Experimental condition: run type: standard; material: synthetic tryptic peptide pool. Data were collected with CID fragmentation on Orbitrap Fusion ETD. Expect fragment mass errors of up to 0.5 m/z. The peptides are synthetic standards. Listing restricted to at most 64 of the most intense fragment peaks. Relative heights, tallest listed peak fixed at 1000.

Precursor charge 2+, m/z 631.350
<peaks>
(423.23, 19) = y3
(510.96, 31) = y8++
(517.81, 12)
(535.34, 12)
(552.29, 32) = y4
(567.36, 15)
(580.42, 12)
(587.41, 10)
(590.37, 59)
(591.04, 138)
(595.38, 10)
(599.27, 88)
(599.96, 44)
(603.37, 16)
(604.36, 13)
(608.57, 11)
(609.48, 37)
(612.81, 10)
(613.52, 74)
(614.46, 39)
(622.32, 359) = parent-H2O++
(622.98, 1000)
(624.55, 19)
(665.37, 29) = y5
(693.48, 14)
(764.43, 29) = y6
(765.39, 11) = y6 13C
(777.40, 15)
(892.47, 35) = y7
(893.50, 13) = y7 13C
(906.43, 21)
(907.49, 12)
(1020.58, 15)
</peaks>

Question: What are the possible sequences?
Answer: QLKQVIETM(+15.99)R - 99%